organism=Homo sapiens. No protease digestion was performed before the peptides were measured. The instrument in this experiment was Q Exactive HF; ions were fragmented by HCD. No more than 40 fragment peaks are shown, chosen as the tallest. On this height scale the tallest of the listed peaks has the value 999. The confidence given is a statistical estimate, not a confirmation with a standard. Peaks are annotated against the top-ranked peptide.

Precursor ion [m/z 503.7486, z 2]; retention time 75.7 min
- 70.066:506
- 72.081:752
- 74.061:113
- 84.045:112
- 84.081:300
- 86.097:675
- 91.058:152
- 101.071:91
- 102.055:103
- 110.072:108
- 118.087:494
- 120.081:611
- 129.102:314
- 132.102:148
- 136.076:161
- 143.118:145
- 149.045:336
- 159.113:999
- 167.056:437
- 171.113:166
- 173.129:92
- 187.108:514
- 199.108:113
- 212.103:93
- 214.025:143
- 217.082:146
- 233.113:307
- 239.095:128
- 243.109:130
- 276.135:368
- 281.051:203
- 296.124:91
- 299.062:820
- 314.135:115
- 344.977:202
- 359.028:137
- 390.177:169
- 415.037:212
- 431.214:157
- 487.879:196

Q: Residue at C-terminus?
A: V, that is, valine.

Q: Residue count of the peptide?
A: 9 residues in total.

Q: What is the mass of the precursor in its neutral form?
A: Taking the proton mass 1.00728 off the m/z and then multiplying by 2 gives 1005.483 Da.

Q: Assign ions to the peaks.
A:
ion	m/z
y1 +V	118.087
y2 +D	233.113
y4 +PT	431.214
b2 +SV	187.108
a2	159.113
internal PTD-H2O	296.124
internal PTD	314.135
internal FQN	390.177
imm(P)	70.066
imm(V)	72.081
imm(T)	74.061
imm(Q-NH3)	84.045
imm(Q)	101.071
imm(F)	120.081

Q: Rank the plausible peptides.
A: SVFQNPTDV
Confidence: almost certain, 98%

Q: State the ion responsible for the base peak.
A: The peak at m/z 159.113 comes from a2, that is, the first 2 residues (SV), charge 1+, minus CO.

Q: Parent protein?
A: Serine/threonine-protein kinase B-raf (BRAF, P15056), residues 136 to 144.

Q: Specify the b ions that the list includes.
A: b2.